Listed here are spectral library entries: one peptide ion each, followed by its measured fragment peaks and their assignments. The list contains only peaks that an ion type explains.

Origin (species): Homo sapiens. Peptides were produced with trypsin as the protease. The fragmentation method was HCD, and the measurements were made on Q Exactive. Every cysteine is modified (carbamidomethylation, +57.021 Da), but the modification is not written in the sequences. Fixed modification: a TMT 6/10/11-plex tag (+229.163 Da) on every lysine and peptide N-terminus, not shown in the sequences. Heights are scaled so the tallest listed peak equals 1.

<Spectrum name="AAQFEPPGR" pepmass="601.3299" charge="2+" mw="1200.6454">
<MZ>120.081 158.093 175.119 230.170 273.212 301.208 312.166 329.194 344.249 372.245 408.234 409.219 426.246 500.303 592.816 619.375 647.370 748.417 776.415 901.450</MZ>
<intensity>0.057 0.051 0.288 0.792 0.122 0.234 0.181 0.051 0.043 0.325 0.040 0.277 1.000 0.470 0.045 0.180 0.346 0.168 0.496 0.141</intensity>
<ann>"Imm-F" "y1-NH3" "y1" "intact tag" "a1" "b1" "y3-NH3" "y3" "a2" "b2" "y4-H2O" "y4-NH3" "y4" "b3" "p-NH3(2+)" "a4" "b4" "a5" "b5" "y8"</ann>
</Spectrum>
Assignment confidence: 99%

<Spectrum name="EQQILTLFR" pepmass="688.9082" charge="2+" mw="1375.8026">
<MZ>120.081 158.092 175.119 215.139 230.170 305.161 322.188 331.218 359.213 435.272 487.272 536.320 587.335 615.330 649.405 680.397 700.419 728.414 762.487 841.499 890.548 924.536 942.546 1018.605</MZ>
<intensity>0.396 0.163 0.711 0.129 1.000 0.241 0.139 0.259 0.393 0.102 0.220 0.102 0.135 0.833 0.119 0.119 0.125 0.649 0.132 0.404 0.155 0.254 0.312 0.321</intensity>
<ann>"Imm-F" "y1-NH3" "y1" "int LT" "intact tag" "y2-NH3" "y2" "a1" "b1" "y3" "b2" "y4" "a3" "b3" "y5" "p-NH3(2+)" "a4" "b4" "y6" "b5" "y7" "b6-H2O" "b6" "y8"</ann>
</Spectrum>
Assignment confidence: 99%